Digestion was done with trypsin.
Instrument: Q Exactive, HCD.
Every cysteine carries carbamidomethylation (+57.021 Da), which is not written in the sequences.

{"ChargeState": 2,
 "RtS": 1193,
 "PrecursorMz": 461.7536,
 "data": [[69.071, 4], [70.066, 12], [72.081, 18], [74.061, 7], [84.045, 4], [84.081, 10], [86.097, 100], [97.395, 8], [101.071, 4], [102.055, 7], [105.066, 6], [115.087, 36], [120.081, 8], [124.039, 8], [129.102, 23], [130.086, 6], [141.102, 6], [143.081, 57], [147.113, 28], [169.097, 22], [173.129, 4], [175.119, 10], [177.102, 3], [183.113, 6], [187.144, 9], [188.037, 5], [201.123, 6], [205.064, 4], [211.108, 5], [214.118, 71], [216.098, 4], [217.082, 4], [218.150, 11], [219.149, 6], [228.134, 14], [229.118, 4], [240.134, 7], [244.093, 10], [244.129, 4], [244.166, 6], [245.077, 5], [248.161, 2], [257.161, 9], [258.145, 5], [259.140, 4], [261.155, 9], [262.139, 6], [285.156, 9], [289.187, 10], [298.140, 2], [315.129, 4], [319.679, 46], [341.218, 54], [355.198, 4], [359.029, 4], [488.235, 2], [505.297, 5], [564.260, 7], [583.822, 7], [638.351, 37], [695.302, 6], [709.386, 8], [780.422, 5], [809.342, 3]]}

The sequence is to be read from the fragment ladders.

Precursor neutral mass is 921.493 Da (m/z 461.7536, charge state 2+).

y series from the C-terminal end, starting value H2O + H+ (19.018):
y1 147.113: +128.095 = K
y2 244.166: +97.053 = P
y3 341.218: +97.052 = P
y? 638.351: +297.133 = a gap, not read here
y? 709.386: +71.035 = A
y? 780.422: +71.036 = A
How far from the last y ion to MH+? 142.08 = perhaps A + A

Start at 1.007 (a proton) and follow the b series from the N-terminus:
b2 143.081: +142.074 = perhaps A + A
b3 214.118: +71.037 = A
b4 285.156: +71.038 = A

These steps get as far as (142.074 Da)AA(297.133 Da)PPK, leaving the gaps open.

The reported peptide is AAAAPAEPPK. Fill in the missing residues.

AA weighs 142.074, for the gap of 142.074.
PAE weighs 297.132, for the gap of 297.133.
The peptide's calculated mass is 921.492 Da.

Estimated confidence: near certain, 99%
Interpreted peaks:
y1 +K: 147.113
y2 +P: 244.166
y3 +P: 341.218
y6 +PAE: 638.351
y6^2: 319.679
y7 +A: 709.386
y7^2: 355.198
y8 +A: 780.422
b2 +AA: 143.081
b3 +A: 214.118
b4 +A: 285.156
y1-H2O: 129.102
y1-NH3: 130.086
a2: 115.087
a4: 257.161
internal AP-CO: 141.102
internal AP: 169.097
internal AAP: 240.134
internal PAE: 298.140
Imm-P: 70.066
Imm-E-H2O: 84.045
Imm-K-NH3: 84.081
Imm-E: 102.055